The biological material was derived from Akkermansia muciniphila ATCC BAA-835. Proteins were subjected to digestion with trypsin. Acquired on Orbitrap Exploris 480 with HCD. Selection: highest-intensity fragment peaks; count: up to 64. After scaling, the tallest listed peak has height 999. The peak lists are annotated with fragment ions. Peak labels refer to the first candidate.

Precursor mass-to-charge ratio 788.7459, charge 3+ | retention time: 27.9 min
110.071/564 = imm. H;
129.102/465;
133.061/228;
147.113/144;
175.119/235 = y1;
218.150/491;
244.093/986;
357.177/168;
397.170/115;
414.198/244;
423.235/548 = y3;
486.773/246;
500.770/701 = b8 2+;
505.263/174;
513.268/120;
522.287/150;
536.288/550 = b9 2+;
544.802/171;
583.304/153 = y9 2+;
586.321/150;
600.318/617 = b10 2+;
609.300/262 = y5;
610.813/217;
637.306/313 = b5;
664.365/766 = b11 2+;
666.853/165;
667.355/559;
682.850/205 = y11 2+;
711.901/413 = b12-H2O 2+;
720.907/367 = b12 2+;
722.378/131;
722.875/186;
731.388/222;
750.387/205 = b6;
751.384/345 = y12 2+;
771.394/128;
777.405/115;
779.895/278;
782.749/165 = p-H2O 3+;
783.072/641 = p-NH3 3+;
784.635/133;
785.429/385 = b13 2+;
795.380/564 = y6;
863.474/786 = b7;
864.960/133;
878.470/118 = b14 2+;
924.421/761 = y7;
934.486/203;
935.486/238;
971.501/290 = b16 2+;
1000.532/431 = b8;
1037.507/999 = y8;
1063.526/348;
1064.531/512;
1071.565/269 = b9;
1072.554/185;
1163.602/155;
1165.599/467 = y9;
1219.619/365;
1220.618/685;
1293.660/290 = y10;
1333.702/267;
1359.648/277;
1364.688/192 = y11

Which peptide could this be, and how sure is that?
LHRDDLLHAQKLEWADTFR
Confidence: almost certain
Also possible: none close

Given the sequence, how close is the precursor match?
The mass error is +1.0 ppm, as the calculated m/z is 788.7451.

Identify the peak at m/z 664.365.
Peak at m/z 664.365, assigned b11 2+: the first 11 residues (LHRDDLLHAQK), charge 2+.

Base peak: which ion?
m/z 1037.507 is labelled y8, which refers to the last 8 residues (LEWADTFR), charge 1+.